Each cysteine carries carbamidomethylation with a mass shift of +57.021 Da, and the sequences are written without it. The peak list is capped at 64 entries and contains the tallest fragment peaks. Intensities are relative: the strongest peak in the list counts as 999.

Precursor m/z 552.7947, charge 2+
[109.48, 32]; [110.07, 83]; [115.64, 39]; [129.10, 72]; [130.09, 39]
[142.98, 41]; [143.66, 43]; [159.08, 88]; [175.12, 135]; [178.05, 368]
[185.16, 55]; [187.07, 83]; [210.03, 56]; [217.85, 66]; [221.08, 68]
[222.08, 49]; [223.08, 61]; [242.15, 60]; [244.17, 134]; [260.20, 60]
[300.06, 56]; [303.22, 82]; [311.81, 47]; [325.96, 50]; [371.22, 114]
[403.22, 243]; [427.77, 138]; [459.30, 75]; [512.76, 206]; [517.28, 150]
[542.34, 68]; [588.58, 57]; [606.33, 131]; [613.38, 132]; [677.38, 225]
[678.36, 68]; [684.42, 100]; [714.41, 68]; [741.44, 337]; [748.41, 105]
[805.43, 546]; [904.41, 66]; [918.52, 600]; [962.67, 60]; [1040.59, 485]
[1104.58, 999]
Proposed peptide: ADLGAAM[+15.9949]GVKR (prob. 0.99)
Theoretical neutral mass: 1103.5757 Da; Mass error: -0.8 ppm; Matched intensity: 61%; Bond coverage: 9 of 10; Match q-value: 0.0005; Order not fixed by the main ion series: G8-V9
Peak identities: 159.08 = a2, 175.12 = y1, 187.07 = b2, 242.15 = internal LGA, 303.22 = y2, 371.22 = y8-CH4SO++, 403.22 = y8++, 459.30 = y4, 517.28 = y10++, 542.34 = y5-CH4SO, 606.33 = y5, 613.38 = y6-CH4SO, 677.38 = y6, 741.44 = y8-CH4SO, 748.41 = y7, 805.43 = y8, 918.52 = y9, 1104.58 = parent

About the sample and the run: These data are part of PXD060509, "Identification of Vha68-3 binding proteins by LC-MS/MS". Species sampled: Drosophila melanogaster. Recorded for this sample: strain: S2 cell line; material: cells; extract: anti-HA immunoprecipitate, in-gel digest. The protein sample was treated with trypsin for digestion. MS instrument: Orbitrap Fusion Lumos. Peaks come from MaxQuant's processed lists, in which most multiply charged fragments are given as 1+.